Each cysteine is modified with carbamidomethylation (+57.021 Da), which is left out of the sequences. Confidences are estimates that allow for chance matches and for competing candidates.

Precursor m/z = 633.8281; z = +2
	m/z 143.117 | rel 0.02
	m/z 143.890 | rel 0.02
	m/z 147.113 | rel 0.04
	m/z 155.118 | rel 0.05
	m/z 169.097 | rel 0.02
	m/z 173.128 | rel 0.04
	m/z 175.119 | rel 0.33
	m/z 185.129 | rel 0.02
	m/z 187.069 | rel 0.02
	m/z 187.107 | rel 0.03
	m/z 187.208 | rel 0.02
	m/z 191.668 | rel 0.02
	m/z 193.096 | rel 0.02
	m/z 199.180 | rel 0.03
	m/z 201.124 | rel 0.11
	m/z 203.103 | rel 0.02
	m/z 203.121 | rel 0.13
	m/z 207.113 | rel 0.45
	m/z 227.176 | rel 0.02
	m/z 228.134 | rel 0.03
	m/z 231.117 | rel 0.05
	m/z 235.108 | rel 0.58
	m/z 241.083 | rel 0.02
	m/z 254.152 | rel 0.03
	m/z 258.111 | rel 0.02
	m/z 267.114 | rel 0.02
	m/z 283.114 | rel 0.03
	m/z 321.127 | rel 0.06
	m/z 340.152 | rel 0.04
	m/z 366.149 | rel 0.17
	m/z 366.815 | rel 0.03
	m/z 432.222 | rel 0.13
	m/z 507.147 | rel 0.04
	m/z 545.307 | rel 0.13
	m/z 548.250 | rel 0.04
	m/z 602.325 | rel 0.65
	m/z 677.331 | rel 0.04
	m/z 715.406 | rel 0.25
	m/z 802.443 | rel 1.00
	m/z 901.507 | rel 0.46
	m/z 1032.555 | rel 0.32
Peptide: AYMVSLGIAADR (99%)
Calculated monoisotopic mass: 1265.6438 Da
Error: -1.7 ppm
Bonds covered: 8 of 11
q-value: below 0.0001
Observed mass: 1265.642 Da
Residues the ladder does not order: A1-Y2, A9-D11
Fragment ions: 169.097 (internal VS-H2O); 173.128 (internal SL-CO); 175.119 (y1); 185.129 (internal IA); 187.107 (internal VS); 201.124 (internal SL); 203.121 (internal MV-CO); 207.113 (a2); 231.117 (internal MV); 235.108 (b2); 258.111 (internal AAD); 366.149 (b3); 432.222 (y4); 545.307 (y5); 602.325 (y6); 715.406 (y7); 802.443 (y8); 901.507 (y9); 1032.555 (y10)

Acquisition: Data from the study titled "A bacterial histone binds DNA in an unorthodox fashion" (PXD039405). Sample details: organism: Bdellovibrio bacteriovorus; material: cells; extract: whole cell extract; method: Q Exactive, HCD, 120 min gradient. The proteins had been digested by trypsin. Peptide fragmentation: HCD.